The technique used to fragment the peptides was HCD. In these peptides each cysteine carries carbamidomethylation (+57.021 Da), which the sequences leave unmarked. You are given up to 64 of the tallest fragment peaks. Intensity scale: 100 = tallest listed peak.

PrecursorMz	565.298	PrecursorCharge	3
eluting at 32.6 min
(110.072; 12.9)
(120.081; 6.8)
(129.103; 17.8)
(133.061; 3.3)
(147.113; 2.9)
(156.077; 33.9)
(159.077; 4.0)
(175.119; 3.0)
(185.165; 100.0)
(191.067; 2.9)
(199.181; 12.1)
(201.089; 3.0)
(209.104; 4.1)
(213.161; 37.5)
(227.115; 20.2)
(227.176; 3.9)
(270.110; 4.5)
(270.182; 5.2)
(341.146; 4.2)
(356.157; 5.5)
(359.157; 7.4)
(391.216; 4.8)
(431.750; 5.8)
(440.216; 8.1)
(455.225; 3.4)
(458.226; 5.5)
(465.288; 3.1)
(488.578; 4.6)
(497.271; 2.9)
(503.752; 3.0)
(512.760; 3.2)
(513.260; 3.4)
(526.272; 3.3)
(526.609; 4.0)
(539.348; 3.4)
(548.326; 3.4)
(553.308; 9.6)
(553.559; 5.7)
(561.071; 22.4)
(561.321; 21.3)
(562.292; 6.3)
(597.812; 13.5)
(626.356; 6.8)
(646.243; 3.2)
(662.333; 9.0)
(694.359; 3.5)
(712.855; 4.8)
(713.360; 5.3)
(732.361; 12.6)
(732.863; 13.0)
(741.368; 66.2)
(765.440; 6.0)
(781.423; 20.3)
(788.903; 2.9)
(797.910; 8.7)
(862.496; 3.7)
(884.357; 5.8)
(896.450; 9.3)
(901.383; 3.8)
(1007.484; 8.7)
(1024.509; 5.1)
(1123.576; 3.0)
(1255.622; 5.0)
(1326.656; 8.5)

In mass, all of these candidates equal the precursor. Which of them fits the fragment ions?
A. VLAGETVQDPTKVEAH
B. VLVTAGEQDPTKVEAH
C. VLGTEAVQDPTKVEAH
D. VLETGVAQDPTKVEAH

C - VLGTEAVQDPTKVEAH.

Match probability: 0.99
Ion assignments:
- a2, 185.165
- y14(2+), 741.368
- b2, 213.161
- y1, 156.077
- y7, 781.423
- y2, 227.115
- y11(2+), 597.812
- y14-18(2+)+i, 732.863
- imm H, 110.072
- y14-18(2+), 732.361
- y8, 896.450
- y12(2+), 662.333
- y9-17, 1007.484
- y15(2+), 797.910
- y8-17(2+), 440.216
- internal-GTEA, 359.157
- internal-PTKVEA, 626.356
- y10(2+), 562.292
- y3, 356.157
- y13(2+)+i, 713.360
- b3, 270.182
- y9, 1024.509
- y13(2+), 712.855
- y7(2+), 391.216
- internal-QDP, 341.146
- y2-18, 209.104
- internal-GT, 159.077
- y9(2+)+i, 513.260
- y4, 455.225
- y9(2+), 512.760
- internal-EA, 201.089
- y10, 1123.576
- y9-18(2+), 503.752
- y15-18(2+), 788.903